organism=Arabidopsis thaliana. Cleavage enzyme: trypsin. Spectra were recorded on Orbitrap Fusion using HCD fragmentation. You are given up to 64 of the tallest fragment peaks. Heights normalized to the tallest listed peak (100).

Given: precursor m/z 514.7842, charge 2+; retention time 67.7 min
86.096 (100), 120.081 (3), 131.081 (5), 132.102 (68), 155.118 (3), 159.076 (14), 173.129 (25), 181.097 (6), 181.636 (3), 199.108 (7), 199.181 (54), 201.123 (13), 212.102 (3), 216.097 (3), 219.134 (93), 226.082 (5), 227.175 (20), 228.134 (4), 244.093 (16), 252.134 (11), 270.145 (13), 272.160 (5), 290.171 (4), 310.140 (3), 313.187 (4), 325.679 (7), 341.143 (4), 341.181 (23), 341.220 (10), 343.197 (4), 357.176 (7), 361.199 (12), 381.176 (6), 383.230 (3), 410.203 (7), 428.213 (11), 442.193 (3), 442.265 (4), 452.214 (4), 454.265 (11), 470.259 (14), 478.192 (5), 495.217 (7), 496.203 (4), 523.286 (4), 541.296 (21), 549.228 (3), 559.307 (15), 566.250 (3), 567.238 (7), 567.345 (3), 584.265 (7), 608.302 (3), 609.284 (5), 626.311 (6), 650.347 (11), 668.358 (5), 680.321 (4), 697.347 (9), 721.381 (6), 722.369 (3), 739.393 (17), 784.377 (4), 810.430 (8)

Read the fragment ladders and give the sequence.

In neutral form, the 2+ precursor at m/z 514.7842 has a mass of 1027.554 Da.

The y-ion series, read from the C-terminus, with a start of 19.018 (water plus a proton):
y1 132.102: +113.084 = L/I
y2 219.134: +87.032 = S
y3 290.171: +71.037 = A
y ion 559.307: +269.136 = an unresolved gap
End of the y ladder to MH+: 469.25 = an unresolved gap

Stepping through the b ions from the N-terminus, beginning from a proton (1.007):
b2 227.175: +226.168 = tentatively L/I + L/I
b3 341.220: +114.045 = N
b4 470.259: +129.039 = E
b6 668.358: +198.099 = a mass that would fit P + T
b7 739.393: +71.035 = A
b8 810.430: +71.037 = A
Interval from the last b ion to the full peptide (MH+ less H2O): 200.12 = a mass that would fit L/I + S, or T + V

These steps get as far as <gap 226.168>NE<gap 198.099>AASL, leaving the gaps open. L stands for leucine or isoleucine, which have the same mass.

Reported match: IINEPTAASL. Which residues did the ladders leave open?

226.168 Da is II, whose residues add up to 226.168.
198.099 Da is PT, whose residues add up to 198.100.
The whole peptide comes to 1027.555 Da, against 1027.554 measured.

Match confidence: very strong
Ions assigned: imm L/I 86.096; y2 219.134; y1 132.102; a2 199.181; int. PTAA 341.181; y6-H2O 541.296; b2 227.175; b7 739.393; int. NE 244.093; y6 559.307; b4 470.259; int. AS 159.076; int. PTA 270.145; y2-H2O 201.123; int. PTAAS 428.213; int. PTA-H2O 252.134; b6-H2O 650.347; b3 341.220; b8 810.430; int. PT 199.108; int. INE 357.176; int. PT-H2O 181.097; b7-H2O 721.381; b6 668.358; int. AS-CO 131.081; y3-H2O 272.160; int. NE-H2O 226.082; y8-H2O 784.377; a4 442.265; int. IN 228.134; int. NEP 341.143; y4-H2O 343.197; y3 290.171; b7-NH3 722.369; int. NE-CO 216.097; int. NEPT 442.193